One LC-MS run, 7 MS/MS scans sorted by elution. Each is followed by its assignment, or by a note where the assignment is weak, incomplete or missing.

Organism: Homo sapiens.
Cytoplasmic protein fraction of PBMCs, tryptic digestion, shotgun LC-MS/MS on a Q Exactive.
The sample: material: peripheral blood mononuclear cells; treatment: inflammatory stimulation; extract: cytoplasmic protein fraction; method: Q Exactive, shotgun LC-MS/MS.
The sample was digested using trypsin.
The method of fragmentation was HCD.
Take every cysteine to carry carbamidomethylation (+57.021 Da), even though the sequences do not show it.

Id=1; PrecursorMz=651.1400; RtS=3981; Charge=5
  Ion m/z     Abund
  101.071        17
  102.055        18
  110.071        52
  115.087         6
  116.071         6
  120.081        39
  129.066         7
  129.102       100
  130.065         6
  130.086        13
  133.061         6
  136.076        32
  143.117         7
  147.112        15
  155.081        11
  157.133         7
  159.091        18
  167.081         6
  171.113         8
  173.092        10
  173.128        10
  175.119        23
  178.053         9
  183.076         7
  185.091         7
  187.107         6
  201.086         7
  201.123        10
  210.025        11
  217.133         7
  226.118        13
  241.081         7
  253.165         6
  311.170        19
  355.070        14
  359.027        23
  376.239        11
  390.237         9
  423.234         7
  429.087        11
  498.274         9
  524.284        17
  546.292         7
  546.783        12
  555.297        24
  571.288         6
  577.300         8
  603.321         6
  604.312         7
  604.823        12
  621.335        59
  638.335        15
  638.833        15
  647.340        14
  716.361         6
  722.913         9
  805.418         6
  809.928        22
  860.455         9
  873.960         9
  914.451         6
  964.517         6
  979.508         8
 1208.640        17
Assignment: IRKPFHTDNPSIQGQWHPFTNKPTTFR isolated at M+1
Estimated confidence: good
Formula: C149H220N44O39
Calculated monoisotopic mass: 3249.6584 Da
Organism: Homo sapiens
Fragment annotation:
- 621.34: y5
- 110.07: imm H
- 120.08: imm F
- 555.30: b9++
- 175.12: y1
- 311.17: y5++
- 159.09: imm W
- 524.28: y4
- 1208.64: y10
- 101.07: imm Q
- 638.83: b11-NH3++
- 638.34: b11-H2O++
- 647.34: b11++
- 546.78: b9-NH3++
- 604.82: y10++
- 173.13: SI-CO internal
- 201.12: SI internal
- 498.27: b8++
- 860.46: b15++
- 390.24: b6++
- 979.51: y16++
- 423.23: y3
- 546.29: b9-H2O++
- 185.09: PS internal
- 604.31: y5-NH3
- 603.32: y5-H2O
- 964.52: y8
- 167.08: PS-H2O internal
- 253.17: b2-NH3
- 914.45: y15-NH3++

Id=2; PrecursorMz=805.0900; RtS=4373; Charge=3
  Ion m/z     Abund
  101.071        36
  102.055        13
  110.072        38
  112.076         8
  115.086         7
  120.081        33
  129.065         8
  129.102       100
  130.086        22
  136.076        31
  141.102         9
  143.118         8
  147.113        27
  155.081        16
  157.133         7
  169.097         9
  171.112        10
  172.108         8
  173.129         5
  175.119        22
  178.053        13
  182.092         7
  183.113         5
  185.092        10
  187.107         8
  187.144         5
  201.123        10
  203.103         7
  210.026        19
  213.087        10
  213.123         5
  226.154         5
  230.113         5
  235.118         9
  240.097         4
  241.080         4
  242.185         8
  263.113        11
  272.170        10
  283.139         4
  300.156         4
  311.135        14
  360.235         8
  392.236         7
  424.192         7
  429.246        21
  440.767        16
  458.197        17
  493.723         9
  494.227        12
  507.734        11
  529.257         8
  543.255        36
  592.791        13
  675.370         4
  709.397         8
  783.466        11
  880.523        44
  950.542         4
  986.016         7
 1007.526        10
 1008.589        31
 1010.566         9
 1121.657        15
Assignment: QAQNPDQGPKLDLGFKEGQTIK isolated at M+1
Estimated confidence: tentative
Fragment annotation:
- 129.10: y1-H2O
- 101.07: a1
- 120.08: imm F
- 147.11: y1
- 130.09: y1-NH3
- 311.14: b3-NH3
- 102.06: imm E
- 242.19: y2-H2O
- 172.11: a2
- 424.19: b4-H2O
- 986.02: y18++
- 182.09: b2-H2O
- 675.37: y6
- 950.54: y8

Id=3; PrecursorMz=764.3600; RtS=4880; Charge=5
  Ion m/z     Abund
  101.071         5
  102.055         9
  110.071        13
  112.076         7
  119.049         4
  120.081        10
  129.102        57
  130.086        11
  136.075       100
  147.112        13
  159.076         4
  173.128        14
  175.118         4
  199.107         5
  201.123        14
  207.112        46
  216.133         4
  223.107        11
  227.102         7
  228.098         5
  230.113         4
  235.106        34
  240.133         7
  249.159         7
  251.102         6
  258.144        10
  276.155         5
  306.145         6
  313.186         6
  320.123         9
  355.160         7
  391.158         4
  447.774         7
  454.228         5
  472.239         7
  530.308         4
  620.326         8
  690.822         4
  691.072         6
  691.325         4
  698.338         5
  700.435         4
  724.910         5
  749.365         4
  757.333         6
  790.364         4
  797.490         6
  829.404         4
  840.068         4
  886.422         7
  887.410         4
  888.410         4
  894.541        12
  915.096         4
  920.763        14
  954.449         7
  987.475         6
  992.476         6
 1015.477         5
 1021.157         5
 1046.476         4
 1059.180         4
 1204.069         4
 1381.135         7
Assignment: YAASSYLSLTPEQ[Deamidated]WKSHRSYSCQVTHEGSTVEK
Estimated confidence: fair
Runners-up: YAASSYLSLTPEQWKSHRSYSCQ[Deamidated]VTHEGSTVEK (speculative)
Fragment annotation, assuming the first:
- 136.08: imm Y
- 129.10: y1-H2O
- 207.11: a2
- 235.11: b2
- 201.12: LS internal
- 173.13: LS-CO internal
- 147.11: y1
- 110.07: imm H
- 223.11: SY-CO internal
- 130.09: y1-NH3
- 258.14: y2-H2O
- 102.06: imm E
- 620.33: y6
- 886.42: y8
- 227.10: PE internal
- 1381.14: y23++
- 987.48: y9
- 992.48: y25+++
- 251.10: SY internal
- 306.15: b3
- 101.07: imm Q
- 276.16: y2
- 199.11: TP internal
- 1046.48: y18++
- 1059.18: y27+++
- 159.08: AS internal
- 230.11: AAS internal
- 749.37: y7
- 216.13: KS internal

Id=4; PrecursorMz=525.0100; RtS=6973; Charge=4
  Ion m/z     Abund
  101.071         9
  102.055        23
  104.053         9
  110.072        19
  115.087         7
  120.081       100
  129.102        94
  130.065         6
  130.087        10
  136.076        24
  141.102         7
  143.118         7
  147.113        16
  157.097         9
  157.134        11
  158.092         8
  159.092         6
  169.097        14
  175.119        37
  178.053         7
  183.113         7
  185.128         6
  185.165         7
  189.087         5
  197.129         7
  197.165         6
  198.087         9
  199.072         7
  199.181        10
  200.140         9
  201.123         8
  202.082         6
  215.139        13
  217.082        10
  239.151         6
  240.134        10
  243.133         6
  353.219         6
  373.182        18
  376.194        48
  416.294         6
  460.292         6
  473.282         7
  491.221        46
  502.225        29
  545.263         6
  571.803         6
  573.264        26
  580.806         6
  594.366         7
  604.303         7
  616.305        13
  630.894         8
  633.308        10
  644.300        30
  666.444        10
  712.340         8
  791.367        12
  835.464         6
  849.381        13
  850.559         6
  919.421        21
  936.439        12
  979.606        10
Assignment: RTDEAAFQKLMSNLDSNR isolated at M+1
Estimated confidence: good
Formula: C86H142N28O31S
Calculated monoisotopic mass: 2095.0117 Da
Organism: Homo sapiens
Fragment annotation:
- 120.08: imm F
- 376.19: y3
- 491.22: y4
- 175.12: y1
- 644.30: b6
- 502.23: b4
- 573.26: b5
- 102.06: imm E
- 919.42: b8
- 373.18: b3
- 616.31: a6
- 791.37: b7
- 217.08: TD internal
- 101.07: imm Q
- 104.05: imm M
- 158.09: y1-NH3
- 604.30: y5
- 199.07: TD-H2O internal
- 571.80: b10-H2O++
- 580.81: b10++
- 545.26: a5
- 202.08: SN internal
- 189.09: TD-CO internal

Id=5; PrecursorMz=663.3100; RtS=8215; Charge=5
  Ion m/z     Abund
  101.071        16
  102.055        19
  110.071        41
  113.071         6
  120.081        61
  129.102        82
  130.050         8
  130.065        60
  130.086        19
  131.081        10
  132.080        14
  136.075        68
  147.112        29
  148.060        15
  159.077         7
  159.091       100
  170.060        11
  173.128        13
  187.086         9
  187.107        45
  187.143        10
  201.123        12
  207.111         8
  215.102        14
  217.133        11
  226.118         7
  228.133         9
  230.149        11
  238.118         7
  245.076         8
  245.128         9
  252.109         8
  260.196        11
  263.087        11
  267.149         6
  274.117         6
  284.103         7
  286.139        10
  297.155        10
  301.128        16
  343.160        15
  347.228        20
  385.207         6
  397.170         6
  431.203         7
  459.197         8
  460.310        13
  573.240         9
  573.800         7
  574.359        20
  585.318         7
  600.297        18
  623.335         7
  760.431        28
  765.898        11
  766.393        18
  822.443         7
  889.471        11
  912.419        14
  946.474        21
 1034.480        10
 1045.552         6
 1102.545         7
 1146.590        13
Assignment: GTYHNKSFFTDDDKQ[Deamidated]DHLSWEWNLSIK
Estimated confidence: fair
Runners-up: GTYHNKSFFTDDDKQDHLSWEWNLSIK isolated at M+1 (speculative); GTYHN[Deamidated]KSFFTDDDKQDHLSWEWNLSIK (speculative)
Organism: Homo sapiens
Fragment annotation, assuming the first:
- 159.09: imm W
- 129.10: y1-H2O
- 136.08: imm Y
- 120.08: imm F
- 110.07: imm H
- 147.11: y1
- 760.43: y6
- 574.36: y5
- 347.23: y3
- 102.06: imm E
- 130.09: y1-NH3
- 301.13: YH internal
- 173.13: LS-CO internal
- 460.31: y4
- 201.12: LS internal
- 889.47: y7
- 260.20: y2
- 131.08: a2
- 573.24: b5
- 228.13: NL internal
- 459.20: b4
- 245.08: Q[Deamidated]D internal
- 252.11: HN internal
- 431.20: a4
- 159.08: b2
- 274.12: SW internal

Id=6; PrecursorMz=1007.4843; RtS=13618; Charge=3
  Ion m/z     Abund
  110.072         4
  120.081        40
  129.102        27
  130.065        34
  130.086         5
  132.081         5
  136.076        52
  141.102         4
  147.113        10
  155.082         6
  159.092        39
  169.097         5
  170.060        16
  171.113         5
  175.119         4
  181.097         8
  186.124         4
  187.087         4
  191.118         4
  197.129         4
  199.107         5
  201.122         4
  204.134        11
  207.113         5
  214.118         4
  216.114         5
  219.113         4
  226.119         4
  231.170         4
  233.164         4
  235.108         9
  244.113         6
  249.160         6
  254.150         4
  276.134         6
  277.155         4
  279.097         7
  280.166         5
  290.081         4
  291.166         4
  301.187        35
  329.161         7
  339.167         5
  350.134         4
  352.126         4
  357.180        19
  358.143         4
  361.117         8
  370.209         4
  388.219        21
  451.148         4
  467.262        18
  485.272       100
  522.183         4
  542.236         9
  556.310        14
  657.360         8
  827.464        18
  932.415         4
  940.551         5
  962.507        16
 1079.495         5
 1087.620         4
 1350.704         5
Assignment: GDYDAFFEARENNAVYAFLGLTAPPGSK
Estimated confidence: good
Formula: C138H198N34O43
Calculated monoisotopic mass: 3019.4352 Da
Organism: Homo sapiens
Fragment annotation:
- 485.27: y5
- 136.08: imm Y
- 120.08: imm F
- 129.10: y1-H2O
- 388.22: y4
- 827.46: y9
- 467.26: y5-H2O
- 556.31: y6
- 147.11: y1
- 235.11: YA internal
- 657.36: y7
- 279.10: DY internal
- 155.08: PG internal
- 207.11: YA-CO internal
- 171.11: AV internal
- 130.09: y1-NH3
- 339.17: PPGS internal
- 940.55: y10
- 169.10: AP internal
- 291.17: y3
- 191.12: AF-CO internal
- 141.10: AP-CO internal
- 350.13: YDA internal
- 1087.62: y11
- 219.11: AF internal
- 370.21: y4-H2O
- 522.18: b5
- 451.15: b4

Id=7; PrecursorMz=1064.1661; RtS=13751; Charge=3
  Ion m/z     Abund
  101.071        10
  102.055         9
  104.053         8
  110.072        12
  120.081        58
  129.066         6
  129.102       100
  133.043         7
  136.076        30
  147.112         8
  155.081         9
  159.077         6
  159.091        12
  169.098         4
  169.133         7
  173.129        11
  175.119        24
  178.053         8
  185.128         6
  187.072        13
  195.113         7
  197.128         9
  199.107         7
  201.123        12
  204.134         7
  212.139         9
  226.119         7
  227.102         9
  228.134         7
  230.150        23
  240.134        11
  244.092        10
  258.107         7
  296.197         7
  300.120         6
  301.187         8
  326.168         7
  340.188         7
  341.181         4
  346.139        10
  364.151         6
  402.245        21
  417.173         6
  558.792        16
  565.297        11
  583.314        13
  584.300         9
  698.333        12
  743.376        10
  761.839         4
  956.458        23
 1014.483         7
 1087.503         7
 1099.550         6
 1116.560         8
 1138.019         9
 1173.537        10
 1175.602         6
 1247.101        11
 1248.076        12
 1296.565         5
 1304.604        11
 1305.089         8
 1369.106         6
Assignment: [Gln->pyro-Glu]-QITKEDFATFDYILCMDESNLRDLNR
Estimated confidence: good
Formula: C138H212N36O47S2
Calculated monoisotopic mass: 3189.4747 Da
Organism: Homo sapiens
Fragment annotation:
- 120.08: imm F
- 136.08: imm Y
- 175.12: y1
- 230.15: TK internal
- 956.46: y15++
- 402.25: y3
- 558.79: y9++
- 583.31: b5
- 698.33: b6
- 565.30: b5-H2O
- 1247.10: y20++
- 1304.60: y21++
- 346.14: TFD-H2O internal
- 101.07: imm Q
- 1173.54: y19++
- 197.13: a2
- 212.14: TK-H2O internal
- 1138.02: y18++
- 102.06: imm E
- 104.05: imm M
- 1116.56: y9
- 1087.50: y17++
- 326.17: b3
- 228.13: NL internal
- 133.04: imm C(cam)
- 364.15: TFD internal
- 1099.55: y9-NH3
- 1369.11: y22++
- 761.84: y12++